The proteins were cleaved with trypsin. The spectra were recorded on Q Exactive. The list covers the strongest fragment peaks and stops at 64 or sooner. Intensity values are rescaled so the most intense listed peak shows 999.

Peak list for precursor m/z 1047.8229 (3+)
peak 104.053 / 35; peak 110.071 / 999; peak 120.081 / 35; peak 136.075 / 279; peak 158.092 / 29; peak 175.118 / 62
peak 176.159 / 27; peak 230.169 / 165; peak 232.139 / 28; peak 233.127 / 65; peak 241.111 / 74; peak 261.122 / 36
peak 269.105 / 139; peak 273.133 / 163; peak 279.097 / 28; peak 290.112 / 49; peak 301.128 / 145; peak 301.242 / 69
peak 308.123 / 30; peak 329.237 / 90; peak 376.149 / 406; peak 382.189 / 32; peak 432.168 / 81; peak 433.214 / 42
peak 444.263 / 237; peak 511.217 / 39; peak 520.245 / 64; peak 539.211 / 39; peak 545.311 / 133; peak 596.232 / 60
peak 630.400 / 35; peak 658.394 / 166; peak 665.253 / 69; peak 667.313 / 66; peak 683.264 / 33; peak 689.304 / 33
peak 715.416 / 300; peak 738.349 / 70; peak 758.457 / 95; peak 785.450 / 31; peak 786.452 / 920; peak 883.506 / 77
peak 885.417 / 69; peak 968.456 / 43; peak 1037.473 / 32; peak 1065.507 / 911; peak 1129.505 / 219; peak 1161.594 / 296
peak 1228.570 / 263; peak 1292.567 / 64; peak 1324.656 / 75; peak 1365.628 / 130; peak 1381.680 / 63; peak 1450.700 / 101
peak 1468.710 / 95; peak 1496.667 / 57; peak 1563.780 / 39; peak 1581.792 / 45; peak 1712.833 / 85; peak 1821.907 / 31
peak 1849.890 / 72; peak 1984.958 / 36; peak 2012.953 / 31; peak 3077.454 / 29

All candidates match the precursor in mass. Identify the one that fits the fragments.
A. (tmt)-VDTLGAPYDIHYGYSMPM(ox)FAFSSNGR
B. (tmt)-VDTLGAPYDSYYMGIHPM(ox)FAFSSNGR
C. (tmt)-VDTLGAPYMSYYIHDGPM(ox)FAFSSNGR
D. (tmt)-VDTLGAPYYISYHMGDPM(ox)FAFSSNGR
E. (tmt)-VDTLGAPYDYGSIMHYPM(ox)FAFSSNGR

E, sequence (tmt)-VDTLGAPYDYGSIMHYPM(ox)FAFSSNGR.

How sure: very high, 99%
Peak labels: 175.118 [y1], 232.139 [y2], 433.214 [y4], 520.245 [y5], 667.313 [y6], 738.349 [y7], 885.417 [y8], 1129.505 [y10], 1292.567 [y11], 329.237 [b1], 444.263 [b2], 545.311 [b3], 658.394 [b4], 715.416 [b5], 786.452 [b6], 883.506 [b7], 1161.594 [b9], 1324.656 [b10], 1381.680 [b11], 1468.710 [b12], 1581.792 [b13], 1712.833 [b14], 1849.890 [b15], 2012.953 [b16], 158.092 [y1-17], 968.456 [y9-64], 1065.507 [y10-64], 1228.570 [y11-64], 1365.628 [y12-64], 1496.667 [y13-64], 1450.700 [b12-18], 1563.780 [b13-18], 301.242 [a1], 630.400 [a4], 758.457 [a6], 1821.907 [a15], 1984.958 [a16], 233.127 [internal-PY-28], 241.111 [internal-MH-28], 261.122 [internal-PY], 269.105 [internal-MH], 273.133 [internal-HY-28], 279.097 [internal-YD], 290.112 [internal-YGS-18], 301.128 [internal-HY], 308.123 [internal-YGS], 376.149 [internal-PYD], 382.189 [internal-IMH], 432.168 [internal-MHY], 539.211 [internal-PYDY], 596.232 [internal-PYDYG], 683.264 [internal-PYDYGS], 104.053 [immonium M], 110.071 [immonium H], 120.081 [immonium F], 136.075 [immonium Y], 230.169 [tag ion]